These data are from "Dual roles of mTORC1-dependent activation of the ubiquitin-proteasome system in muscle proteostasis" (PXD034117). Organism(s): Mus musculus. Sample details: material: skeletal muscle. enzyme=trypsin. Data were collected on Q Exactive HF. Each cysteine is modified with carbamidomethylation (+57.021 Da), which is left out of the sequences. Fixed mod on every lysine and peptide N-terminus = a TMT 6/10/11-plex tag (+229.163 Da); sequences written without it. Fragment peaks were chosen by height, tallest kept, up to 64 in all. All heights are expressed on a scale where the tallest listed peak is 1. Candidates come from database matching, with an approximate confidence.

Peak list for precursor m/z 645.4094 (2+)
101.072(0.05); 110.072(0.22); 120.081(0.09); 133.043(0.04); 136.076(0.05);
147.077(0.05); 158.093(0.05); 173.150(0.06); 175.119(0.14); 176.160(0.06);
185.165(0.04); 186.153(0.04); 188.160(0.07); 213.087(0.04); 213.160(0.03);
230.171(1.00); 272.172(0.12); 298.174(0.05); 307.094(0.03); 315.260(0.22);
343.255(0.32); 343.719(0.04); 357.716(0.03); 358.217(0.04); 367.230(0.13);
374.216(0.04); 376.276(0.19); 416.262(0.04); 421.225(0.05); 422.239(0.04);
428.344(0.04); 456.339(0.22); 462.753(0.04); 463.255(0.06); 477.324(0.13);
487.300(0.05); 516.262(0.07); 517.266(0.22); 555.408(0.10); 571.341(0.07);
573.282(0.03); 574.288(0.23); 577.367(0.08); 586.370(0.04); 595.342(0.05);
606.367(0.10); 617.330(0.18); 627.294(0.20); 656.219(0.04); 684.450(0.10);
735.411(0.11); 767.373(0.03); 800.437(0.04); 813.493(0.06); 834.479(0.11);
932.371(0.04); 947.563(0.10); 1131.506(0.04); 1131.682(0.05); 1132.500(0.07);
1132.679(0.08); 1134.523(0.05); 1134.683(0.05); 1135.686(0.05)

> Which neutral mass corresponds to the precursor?
Computed: 1288.804 Da. Method: (m/z − 1.00728) × 2.

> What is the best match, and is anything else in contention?
IIVEETK
Confidence: almost certain
Competing matches: none

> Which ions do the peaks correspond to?
tag ion 230.171
a1 315.260
b1 343.255
y1 376.276
a2 428.344
b2 456.339
y2 477.324
b3 555.408
y3 606.367
b4 684.450
y4 735.411
b5 813.493
y5 834.479
y6 947.563

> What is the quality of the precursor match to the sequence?
Error +2.7 ppm vs. calculated m/z 645.4077.

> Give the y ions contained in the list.
y1, y2, y3, y4, y5 and y6.

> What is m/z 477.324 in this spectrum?
It is y2 at m/z 477.324: the last 2 residues (TK), charge 1+.